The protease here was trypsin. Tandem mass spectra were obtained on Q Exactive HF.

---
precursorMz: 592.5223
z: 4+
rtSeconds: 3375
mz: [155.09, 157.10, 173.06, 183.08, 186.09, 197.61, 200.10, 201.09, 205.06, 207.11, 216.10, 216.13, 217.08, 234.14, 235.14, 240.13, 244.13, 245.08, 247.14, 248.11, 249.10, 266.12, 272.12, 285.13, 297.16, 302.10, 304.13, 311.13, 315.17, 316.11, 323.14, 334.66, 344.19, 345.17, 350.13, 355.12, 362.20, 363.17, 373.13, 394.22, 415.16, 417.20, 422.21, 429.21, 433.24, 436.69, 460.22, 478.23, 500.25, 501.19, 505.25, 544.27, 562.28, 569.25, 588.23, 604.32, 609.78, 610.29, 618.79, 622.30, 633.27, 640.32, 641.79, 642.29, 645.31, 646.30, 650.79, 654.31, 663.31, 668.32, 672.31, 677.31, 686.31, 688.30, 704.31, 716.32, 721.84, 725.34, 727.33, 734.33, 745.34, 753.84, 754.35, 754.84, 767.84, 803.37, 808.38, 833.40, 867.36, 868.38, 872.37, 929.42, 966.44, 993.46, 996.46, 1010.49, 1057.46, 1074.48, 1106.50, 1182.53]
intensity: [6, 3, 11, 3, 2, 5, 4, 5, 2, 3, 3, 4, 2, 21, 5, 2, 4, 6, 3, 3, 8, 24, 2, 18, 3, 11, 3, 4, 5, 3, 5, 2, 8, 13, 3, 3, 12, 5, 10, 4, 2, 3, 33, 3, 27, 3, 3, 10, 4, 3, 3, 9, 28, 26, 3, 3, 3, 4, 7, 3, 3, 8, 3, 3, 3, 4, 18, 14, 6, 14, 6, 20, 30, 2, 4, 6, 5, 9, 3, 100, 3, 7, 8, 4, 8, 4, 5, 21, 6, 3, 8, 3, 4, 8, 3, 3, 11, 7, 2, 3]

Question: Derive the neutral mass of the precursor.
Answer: 2366.060 Da, i.e. (m/z − 1.00728) × 4.

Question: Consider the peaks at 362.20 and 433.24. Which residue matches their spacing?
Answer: The spacing of 71.04 matches alanine (A), whose residue mass is 71.04.

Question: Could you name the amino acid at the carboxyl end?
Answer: Lysine, written K.

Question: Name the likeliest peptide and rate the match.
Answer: HQGVM(ox)VGM(ox)GQKDAYVGDEAQSK, very strong

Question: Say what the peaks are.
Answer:
- y_2 +SK, 234.14
- y_3 +Q, 362.20
- y_4 +A, 433.24
- y_5 +E, 562.28
- y_6 +D, 677.31
- y_7 +G, 734.33
- y_8 +V, 833.40
- y_8²⁺, 417.20
- y_9 +Y, 996.46
- y_11 +DA, 1182.53
- b_2 +HQ, 266.12
- b_3 +G, 323.14
- b_4 +V, 422.21
- b_5 +M(ox), 569.25
- b_5²⁺, 285.13
- b_6 +V, 668.32
- b_6²⁺, 334.66
- b_7 +G, 725.34
- b_7²⁺, 363.17
- b_8 +M(ox), 872.37
- b_8²⁺, 436.69
- b_10 +GQ, 1057.46
- b_12²⁺ +KD, 650.79
- b_13²⁺ +A, 686.31
- b_14²⁺ +Y, 767.84
- y_2-H2O, 216.13
- y_3-H2O, 344.19
- y_3-NH3, 345.17
- y_5-H2O, 544.27
- y_7-H2O, 716.32
- y_21-H2O²⁺, 1106.50
- b_2-H2O, 248.11
- b_2-NH3, 249.10
- b_5-CH4SO, 505.25
- b_6-CH4SO, 604.32
- b_10-CH4SO, 993.46
- b_12-H2O²⁺, 641.79
- a_4, 394.22
- a_6, 640.32
- internal-GV, 157.10
- internal-GD, 173.06
- internal-EA-H2O, 183.08
- internal-QG, 186.09
- internal-AQ, 200.10
- internal-EA, 201.09
- internal-GM(ox), 205.06
- internal-QS, 216.10
- internal-DE-CO, 217.08
- internal-KD, 244.13
- internal-DE, 245.08
- internal-VGD, 272.12
- internal-GDE, 302.10
- internal-GVM(ox), 304.13
- internal-KDA, 315.17
- internal-DEA, 316.11
- internal-DAY, 350.13
- internal-GDEA, 373.13
- internal-GQKD, 429.21
- internal-KDAY, 478.23
- b_12-H2O²⁺ 13C, 642.29